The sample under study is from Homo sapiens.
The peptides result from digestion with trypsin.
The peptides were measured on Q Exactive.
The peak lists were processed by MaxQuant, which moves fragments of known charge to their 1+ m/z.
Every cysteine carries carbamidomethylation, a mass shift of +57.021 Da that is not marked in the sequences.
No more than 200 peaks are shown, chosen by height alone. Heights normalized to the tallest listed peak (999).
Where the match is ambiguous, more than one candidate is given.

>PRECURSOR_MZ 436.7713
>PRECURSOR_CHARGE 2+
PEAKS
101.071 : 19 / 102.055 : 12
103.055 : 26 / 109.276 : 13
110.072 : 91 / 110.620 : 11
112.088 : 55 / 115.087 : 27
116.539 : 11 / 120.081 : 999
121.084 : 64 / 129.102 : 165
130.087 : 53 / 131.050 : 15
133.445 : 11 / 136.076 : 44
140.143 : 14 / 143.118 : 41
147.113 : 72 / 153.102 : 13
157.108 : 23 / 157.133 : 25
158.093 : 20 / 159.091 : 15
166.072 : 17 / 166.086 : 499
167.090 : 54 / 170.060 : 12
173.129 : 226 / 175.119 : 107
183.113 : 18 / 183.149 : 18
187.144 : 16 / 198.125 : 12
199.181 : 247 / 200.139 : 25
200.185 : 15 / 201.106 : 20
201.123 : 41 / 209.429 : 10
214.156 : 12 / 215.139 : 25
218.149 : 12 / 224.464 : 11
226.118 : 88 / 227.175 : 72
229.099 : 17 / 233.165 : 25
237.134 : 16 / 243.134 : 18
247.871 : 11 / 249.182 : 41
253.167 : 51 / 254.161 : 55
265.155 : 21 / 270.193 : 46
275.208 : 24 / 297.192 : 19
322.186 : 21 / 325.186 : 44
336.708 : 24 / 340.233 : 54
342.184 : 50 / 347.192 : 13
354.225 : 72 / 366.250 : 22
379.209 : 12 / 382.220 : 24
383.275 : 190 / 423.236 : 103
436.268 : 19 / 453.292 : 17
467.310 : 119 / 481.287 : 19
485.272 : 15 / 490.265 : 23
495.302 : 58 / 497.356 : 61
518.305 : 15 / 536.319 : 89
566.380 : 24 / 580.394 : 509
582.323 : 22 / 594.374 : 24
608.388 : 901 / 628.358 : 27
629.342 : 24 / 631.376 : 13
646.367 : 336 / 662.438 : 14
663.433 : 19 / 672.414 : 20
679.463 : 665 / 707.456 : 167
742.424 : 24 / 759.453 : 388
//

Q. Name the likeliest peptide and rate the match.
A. ILRPQVF 95%

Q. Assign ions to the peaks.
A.
101.071 → imm Q
112.088 → imm R-NH3
120.081 → imm F
121.084 → imm F 13C
166.086 → y1
167.090 → y1 13C
198.125 → int PQ-CO
199.181 → a2
200.185 → a2 13C
226.118 → int PQ
227.175 → b2
254.161 → int RP
265.155 → y2
270.193 → int LR
325.186 → int PQV
366.250 → b3-NH3
382.220 → int RPQ
383.275 → b3
481.287 → int RPQV
490.265 → y4
495.302 → int LRPQ
580.394 → a5
608.388 → b5
629.342 → y5-NH3
646.367 → y5
679.463 → a6
707.456 → b6
742.424 → y6-NH3
759.453 → y6

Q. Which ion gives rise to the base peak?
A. m/z 120.081 is due to imm F, that is, the immonium ion of phenylalanine.

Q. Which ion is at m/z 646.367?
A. You are looking at y5 at m/z 646.367, which corresponds to the last 5 residues (RPQVF), charge 1+.

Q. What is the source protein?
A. RecQ-like DNA helicase BLM (BLM, P54132), residues 847 to 853.

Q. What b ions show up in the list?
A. b2, b3, b5 and b6.